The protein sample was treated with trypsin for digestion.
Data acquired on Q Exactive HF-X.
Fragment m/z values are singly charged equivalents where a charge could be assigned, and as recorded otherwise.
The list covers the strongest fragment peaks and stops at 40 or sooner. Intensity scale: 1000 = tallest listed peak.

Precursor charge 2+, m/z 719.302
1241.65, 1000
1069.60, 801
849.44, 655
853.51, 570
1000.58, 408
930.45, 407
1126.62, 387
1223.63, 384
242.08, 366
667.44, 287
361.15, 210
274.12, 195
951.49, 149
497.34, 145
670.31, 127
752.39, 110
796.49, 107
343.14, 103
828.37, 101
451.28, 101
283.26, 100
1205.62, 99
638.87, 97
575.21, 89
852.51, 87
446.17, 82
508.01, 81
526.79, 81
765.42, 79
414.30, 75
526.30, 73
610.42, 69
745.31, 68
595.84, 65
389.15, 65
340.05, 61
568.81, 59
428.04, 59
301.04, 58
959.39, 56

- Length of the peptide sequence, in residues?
  Peptide length = 12 residues.

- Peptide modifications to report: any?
  Affirmative: phosphorylation on S3, phosphorylation on T9, a SILAC label on K11 and a SILAC label on K12.

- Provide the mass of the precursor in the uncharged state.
  It comes to 1436.589 Da, via (m/z − 1.00728) × 2.

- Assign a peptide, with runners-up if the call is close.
  DGS(+79.97)FGEGLT(+79.97)MK(+4.03)K(+4.03), near certain, 99%

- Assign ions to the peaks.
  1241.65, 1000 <?>
1069.60, 801 <?>
849.44, 655 <?>
853.51, 570 <y8-H3PO4>
1000.58, 408 <y9-H3PO4>
930.45, 407 <?>
1126.62, 387 <?>
1223.63, 384 <?>
242.08, 366 <b3-H3PO4>
667.44, 287 <y6-H3PO4>
361.15, 210 <?>
274.12, 195 <?>
951.49, 149 <y8>
497.34, 145 <y4-H3PO4>
670.31, 127 <p-H3PO4^2>
752.39, 110 <?>
796.49, 107 <y7-H3PO4>
343.14, 103 <?>
828.37, 101 <?>
451.28, 101 <?>
283.26, 100 <y2>
1205.62, 99 <?>
638.87, 97 <?>
575.21, 89 <b6-H3PO4>
852.51, 87 <?>
446.17, 82 <b5-H3PO4>
508.01, 81 <?>
526.79, 81 <?>
765.42, 79 <y6>
414.30, 75 <y3>
526.30, 73 <?>
610.42, 69 <y5-H3PO4>
745.31, 68 <b8-H3PO4>
595.84, 65 <?>
389.15, 65 <b4-H3PO4>
340.05, 61 <b3>
568.81, 59 <?>
428.04, 59 <?>
301.04, 58 <?>
959.39, 56 <?>

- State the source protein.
  Tetratricopeptide repeat protein 7A (TTC7A, Q9ULT0), residues 645 to 656.

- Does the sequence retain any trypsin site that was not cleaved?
  No missed cleavages.

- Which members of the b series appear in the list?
  b3.

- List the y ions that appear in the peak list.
  y2, y3, y6 and y8.